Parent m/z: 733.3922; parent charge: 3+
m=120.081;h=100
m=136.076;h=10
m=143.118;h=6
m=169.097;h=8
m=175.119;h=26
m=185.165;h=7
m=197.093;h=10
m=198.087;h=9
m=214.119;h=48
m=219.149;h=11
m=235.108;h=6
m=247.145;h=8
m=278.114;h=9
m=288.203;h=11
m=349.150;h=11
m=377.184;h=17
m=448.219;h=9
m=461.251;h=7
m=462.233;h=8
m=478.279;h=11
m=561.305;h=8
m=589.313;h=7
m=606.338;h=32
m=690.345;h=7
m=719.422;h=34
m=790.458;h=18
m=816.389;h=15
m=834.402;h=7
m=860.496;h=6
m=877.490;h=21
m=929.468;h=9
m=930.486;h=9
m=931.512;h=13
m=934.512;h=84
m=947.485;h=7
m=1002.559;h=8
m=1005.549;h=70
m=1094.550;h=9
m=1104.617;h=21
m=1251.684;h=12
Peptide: VNYALEGSIFVAGSAIQW(kyn)LR, probability 90%
Monoisotopic mass: 2197.1532 Da
Intensity explained: 91%
Bonds covered: 17 of 19
Source protein: Glycerol kinase (glpK, P18157)
Residues: 297-316
Annotated peaks:
y(1)	175.12
y(2)	288.20
y(3)	478.28
y(4)	606.34
y(5)	719.42
y(6)	790.46
y(7)	877.49
y(8)	934.51
y(9)	1005.55
y(10)	1104.62
y(11)	1251.68
b(2)	214.12
b(3)	377.18
b(4)	448.22
b(5)	561.31
b(6)	690.35
b(8)	834.40
b(9)	947.49
b(10)	1094.55
y(3)-NH3	461.25
y(4)-NH3	589.31
b(2)-NH3	197.09
b(8)-H2O	816.39
b(9)-H2O	929.47
FV-CO internal	219.15
YA internal	235.11
FV internal	247.15
NY internal	278.11
NYA internal	349.15
NYAL internal	462.23
immonium F	120.08
immonium Y	136.08

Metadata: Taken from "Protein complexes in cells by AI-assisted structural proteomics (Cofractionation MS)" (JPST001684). The sample comes from Bacillus subtilis subsp. subtilis str. 168. Sample conditions: strain: 168. Proteins were subjected to digestion with trypsin. Data were collected on Q Exactive.